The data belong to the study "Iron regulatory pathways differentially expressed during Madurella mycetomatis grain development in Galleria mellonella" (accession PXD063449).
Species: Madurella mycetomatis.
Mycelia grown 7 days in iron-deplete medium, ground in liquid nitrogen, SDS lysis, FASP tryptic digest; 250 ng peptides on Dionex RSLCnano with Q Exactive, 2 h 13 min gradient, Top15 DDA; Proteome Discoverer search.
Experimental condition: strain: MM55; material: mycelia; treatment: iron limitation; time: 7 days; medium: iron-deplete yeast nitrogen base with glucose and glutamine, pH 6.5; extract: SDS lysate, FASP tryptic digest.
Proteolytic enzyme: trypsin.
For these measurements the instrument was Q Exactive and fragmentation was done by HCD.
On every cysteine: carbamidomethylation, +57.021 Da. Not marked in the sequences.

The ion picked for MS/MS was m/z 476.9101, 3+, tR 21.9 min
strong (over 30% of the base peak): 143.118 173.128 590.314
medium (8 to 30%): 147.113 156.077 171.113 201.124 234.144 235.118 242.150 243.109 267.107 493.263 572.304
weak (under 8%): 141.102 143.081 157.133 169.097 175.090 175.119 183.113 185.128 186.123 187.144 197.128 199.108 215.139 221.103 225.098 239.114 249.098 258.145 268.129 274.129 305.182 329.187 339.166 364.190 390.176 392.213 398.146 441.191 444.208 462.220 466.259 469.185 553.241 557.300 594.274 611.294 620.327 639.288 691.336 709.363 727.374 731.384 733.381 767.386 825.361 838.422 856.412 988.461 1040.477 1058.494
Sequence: TVGLAMEHPTSASK (firm)
PTMs: none | Formula: C60H101N17O21S | Precursor error: +0.4 ppm | Matched intensity: 68% | Bond coverage: 11 of 13 | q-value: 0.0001 | Species: Madurella mycetomatis | Residues the ladder does not order: T1-V2, A5-M6
Annotated peaks:
- 147.113: y_1+ +K
- 234.144: y_2+ +S
- 305.182: y_3+ +A
- 392.213: y_4+ +S
- 493.263: y_5+ +T
- 590.314: y_6+ +P
- 727.374: y_7+ +H
- 364.190: y_7++
- 856.412: y_8+ +E
- 1058.494: y_10+ +AM
- 201.124: b_2+ +TV
- 258.145: b_3+ +G
- 572.304: y_6-H2O+
- 709.363: y_7-H2O+
- 1040.477: y_10-H2O+
- 183.113: b_2-H2O+
- 173.128: a_2+
- 143.118: int. GL-CO
- 157.133: int. LA-CO
- 171.113: int. GL
- 185.128: int. LA
- 199.108: int. PT
- 235.118: int. HP
- 239.114: int. EH-CO
- 242.150: int. GLA
- 249.098: int. EH-H2O
- 267.107: int. EH
- 398.146: int. MEH
- 444.208: int. PTSAS
- 469.185: int. AMEH